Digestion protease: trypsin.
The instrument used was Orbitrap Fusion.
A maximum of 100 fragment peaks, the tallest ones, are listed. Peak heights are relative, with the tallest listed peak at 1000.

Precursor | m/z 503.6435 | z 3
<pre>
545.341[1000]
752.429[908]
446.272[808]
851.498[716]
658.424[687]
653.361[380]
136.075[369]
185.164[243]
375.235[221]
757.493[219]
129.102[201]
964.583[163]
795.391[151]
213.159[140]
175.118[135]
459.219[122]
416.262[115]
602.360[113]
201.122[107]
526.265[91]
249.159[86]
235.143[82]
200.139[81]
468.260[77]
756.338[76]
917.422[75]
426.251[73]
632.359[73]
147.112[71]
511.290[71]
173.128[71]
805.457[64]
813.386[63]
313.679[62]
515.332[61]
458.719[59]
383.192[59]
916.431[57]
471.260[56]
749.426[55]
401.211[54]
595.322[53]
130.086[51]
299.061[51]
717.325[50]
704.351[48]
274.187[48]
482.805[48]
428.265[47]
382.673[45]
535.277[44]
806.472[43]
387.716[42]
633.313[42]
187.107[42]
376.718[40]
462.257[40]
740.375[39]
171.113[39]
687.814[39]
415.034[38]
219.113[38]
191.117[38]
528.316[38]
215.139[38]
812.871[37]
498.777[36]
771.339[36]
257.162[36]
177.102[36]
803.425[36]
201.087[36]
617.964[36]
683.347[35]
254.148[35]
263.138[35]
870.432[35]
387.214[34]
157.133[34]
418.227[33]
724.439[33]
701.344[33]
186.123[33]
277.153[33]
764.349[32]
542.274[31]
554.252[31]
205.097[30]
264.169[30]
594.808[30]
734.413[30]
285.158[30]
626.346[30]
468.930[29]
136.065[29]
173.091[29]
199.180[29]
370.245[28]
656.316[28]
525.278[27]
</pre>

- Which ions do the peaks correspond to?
  - 171.113: int(GL)
- 173.091: int(AT)
- 173.128: int(TV-CO)
- 175.118: y1
- 185.164: int(VL-CO)
- 201.122: int(TV)
- 213.159: int(VL)
- 257.162: y2-NH3
- 264.169: y5-H2O 2+
- 274.187: y2
- 370.245: b4
- 375.235: y3
- 376.718: b8 2+
- 383.192: int(PDAV)
- 426.251: b9 2+
- 428.265: y4-H2O
- 446.272: y4
- 528.316: y5-NH3
- 545.341: y5
- 653.361: b7
- 658.424: y6
- 724.439: a8
- 734.413: b8-H2O
- 752.429: b8
- 757.493: y7
- 851.498: b9
- 964.583: b10

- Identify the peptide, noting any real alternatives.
  AGLKPDAVVLVATVR
Estimated confidence: very high

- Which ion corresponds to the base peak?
  The peak at m/z 545.341 comes from y5, that is, the last 5 residues (VATVR), charge 1+.